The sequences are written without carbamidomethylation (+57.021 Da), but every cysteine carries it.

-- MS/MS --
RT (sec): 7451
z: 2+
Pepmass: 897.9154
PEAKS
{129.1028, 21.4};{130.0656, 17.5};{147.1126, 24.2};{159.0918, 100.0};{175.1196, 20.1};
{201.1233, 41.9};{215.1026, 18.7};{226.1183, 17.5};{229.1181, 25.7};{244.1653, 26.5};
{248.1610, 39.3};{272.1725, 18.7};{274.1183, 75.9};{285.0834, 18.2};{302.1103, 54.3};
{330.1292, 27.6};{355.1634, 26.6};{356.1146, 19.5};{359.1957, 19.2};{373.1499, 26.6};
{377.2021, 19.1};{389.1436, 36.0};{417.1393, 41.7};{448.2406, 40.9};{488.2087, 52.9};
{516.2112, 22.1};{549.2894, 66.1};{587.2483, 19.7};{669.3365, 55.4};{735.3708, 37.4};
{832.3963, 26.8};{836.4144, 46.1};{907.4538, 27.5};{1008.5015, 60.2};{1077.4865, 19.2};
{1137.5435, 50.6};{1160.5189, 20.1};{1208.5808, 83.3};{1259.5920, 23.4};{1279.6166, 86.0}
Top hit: VDDWAAETATWTAETK, 0.99
Modified residues: none
Molecular formula: C79H115N19O29
Precursor error: +3.0 ppm
Explained intensity: 60%
Bond coverage: 14 of 15
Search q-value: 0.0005
From protein: Small ribosomal subunit protein uS2 (rps-0, P46769)
Protein positions: 247-262
Organism: Caenorhabditis elegans
Residues the ladder does not order: V1-D2
Matched peaks: 129.10 = y(1)-H2O+, 147.11 = y(1)+, 159.09 = imm W, 215.10 = b(2)+, 248.16 = y(2)+, 330.13 = b(3)+, 359.20 = y(3)-H2O+, 373.15 = internal DWA, 377.20 = y(3)+, 417.14 = internal DDW, 448.24 = y(4)+, 516.21 = b(4)+, 549.29 = y(5)+, 587.25 = b(5)+, 735.37 = y(6)+, 836.41 = y(7)+, 907.45 = y(8)+, 1008.50 = y(9)+, 1137.54 = y(10)+, 1208.58 = y(11)+, 1279.62 = y(12)+

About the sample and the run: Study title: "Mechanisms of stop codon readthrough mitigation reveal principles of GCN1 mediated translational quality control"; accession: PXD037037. The study covers Caenorhabditis elegans and Homo sapiens. Proteins were cut into peptides with trypsin. Fragment spectra were generated by HCD and measured on Q Exactive HF.